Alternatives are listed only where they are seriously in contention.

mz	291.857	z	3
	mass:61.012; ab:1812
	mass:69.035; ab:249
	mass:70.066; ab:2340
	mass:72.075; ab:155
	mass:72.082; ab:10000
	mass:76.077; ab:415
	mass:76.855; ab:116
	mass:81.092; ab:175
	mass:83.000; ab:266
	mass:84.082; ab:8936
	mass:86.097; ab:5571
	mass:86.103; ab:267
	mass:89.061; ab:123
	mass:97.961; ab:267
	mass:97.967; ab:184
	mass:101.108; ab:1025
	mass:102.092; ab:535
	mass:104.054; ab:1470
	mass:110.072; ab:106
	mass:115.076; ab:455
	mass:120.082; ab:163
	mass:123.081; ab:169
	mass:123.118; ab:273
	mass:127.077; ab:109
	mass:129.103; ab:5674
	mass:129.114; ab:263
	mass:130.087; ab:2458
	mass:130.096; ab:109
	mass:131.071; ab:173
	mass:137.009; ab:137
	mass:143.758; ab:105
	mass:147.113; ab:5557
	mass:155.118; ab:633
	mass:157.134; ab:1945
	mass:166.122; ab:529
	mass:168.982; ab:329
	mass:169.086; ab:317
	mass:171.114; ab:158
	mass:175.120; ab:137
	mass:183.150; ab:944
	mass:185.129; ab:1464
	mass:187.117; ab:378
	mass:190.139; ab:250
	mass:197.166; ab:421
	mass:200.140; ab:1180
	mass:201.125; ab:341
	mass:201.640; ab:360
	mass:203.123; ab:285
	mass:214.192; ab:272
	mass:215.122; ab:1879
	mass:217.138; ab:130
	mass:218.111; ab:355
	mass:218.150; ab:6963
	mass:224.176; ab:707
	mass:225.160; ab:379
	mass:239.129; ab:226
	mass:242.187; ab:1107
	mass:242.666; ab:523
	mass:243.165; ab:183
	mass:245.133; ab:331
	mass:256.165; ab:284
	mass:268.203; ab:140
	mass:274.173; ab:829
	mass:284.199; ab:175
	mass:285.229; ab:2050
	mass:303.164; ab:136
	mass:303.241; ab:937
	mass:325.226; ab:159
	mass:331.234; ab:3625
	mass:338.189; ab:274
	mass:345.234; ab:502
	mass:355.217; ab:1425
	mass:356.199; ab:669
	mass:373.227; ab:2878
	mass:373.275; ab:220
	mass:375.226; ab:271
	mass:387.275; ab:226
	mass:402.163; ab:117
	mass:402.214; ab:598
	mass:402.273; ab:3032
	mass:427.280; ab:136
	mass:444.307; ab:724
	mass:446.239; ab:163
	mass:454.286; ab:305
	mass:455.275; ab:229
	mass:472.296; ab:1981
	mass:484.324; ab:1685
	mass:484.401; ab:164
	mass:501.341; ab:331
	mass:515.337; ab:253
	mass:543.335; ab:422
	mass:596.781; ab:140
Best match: KLMVALAK
Chance of being right: 0.99
Mods: none
Chemical formula: C40H76N10O9S
Calculated mass: 872.5517 Da
Share of listed intensity explained: 75%
Cleavages seen: 6 of 7
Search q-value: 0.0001
Neutral mass: 872.549 Da
Fragment annotation: 72.08 [Imm-V], 84.08 [Imm-K-NH3], 86.10 [Imm-L/I], 101.11 [a1], 104.05 [Imm-M], 129.10 [y1-H2O], 130.09 [y1-NH3], 147.11 [y1], 157.13 [internal-AL-CO], 166.12 [y3 2+], 171.11 [internal-VA], 185.13 [internal-AL], 187.12 [b3 2+], 200.14 [y2-H2O], 201.13 [y2-NH3], 201.64 [y4 2+], 214.19 [a2], 217.14 [internal-LM-CO], 218.15 [y2], 224.18 [b2-H2O], 225.16 [b2-NH3], 242.19 [b2], 245.13 [internal-LM], 256.17 [internal-ALA], 284.20 [internal-VAL], 331.23 [y3], 345.23 [a3], 355.22 [b3-H2O], 356.20 [b3-NH3], 373.23 [b3], 402.27 [y4], 454.29 [b4-H2O], 455.28 [b4-NH3], 472.30 [b4], 501.34 [y5], 515.34 [a5], 543.34 [b5]

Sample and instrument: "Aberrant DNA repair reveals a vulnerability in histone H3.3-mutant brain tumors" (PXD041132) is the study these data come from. Sample origin: Homo sapiens. Experimental condition: strain: U2OS; material: cells (histone gel bands from total extract). Proteins were cut into peptides with trypsin. Mass spectrometer: Q Exactive HF. Fragmentation method: HCD.